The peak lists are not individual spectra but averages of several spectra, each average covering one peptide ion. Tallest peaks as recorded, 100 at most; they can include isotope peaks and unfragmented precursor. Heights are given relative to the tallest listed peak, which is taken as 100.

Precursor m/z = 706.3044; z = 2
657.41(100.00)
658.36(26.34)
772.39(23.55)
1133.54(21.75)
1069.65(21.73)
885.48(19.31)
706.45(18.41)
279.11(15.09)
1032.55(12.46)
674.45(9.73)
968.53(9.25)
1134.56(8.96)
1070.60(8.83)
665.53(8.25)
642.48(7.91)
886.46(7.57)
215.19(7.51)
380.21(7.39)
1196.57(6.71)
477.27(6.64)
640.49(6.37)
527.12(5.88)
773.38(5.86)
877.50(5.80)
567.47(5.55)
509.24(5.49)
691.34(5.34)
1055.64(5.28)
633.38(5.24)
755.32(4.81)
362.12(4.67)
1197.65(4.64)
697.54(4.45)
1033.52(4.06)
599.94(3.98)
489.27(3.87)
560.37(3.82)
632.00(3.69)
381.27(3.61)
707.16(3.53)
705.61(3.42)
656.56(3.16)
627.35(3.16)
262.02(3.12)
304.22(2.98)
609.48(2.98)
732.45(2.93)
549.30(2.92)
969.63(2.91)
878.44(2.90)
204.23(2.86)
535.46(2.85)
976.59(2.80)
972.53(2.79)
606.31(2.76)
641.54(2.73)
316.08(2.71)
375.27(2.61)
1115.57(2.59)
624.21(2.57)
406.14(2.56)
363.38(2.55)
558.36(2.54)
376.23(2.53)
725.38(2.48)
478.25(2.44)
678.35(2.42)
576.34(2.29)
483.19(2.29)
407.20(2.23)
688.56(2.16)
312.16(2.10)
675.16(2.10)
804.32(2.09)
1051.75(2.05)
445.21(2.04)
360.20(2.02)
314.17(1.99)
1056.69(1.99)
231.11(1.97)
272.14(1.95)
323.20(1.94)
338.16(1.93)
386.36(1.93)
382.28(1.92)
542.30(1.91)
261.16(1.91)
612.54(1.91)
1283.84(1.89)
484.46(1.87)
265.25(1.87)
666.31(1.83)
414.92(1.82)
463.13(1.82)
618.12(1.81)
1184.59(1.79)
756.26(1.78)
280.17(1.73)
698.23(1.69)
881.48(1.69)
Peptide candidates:
  MM(ox)TM(ox)LDPANAER, tentative, 50%
  M(ox)MTM(ox)LDPANAER, tentative, 45%
Protein match: UPF0304 protein YfbU (yfbU, P0A8W8) | Residues: 17-28 | Protein's organism: Escherichia coli
Assigned peaks (first sequence):
279.11  b(2)
304.22  y(2)
362.12  b(3)-H2O
375.27  y(3)
380.21  b(3)
489.27  y(4)
509.24  b(4)-H2O
527.12  b(4)
560.37  y(5)
657.41  y(6)
658.36  y(6) M+1
772.39  y(7)
773.38  y(7) M+1
885.48  y(8)
886.46  y(8) M+1
1032.55  y(9)
1033.52  y(9) M+1
1115.57  y(10)-H2O
1133.54  y(10)
1134.56  y(10) M+1

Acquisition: Sample source (organism): Escherichia coli. Peptides were fragmented with HCD. Fragment m/z values are accurate only to about 0.5.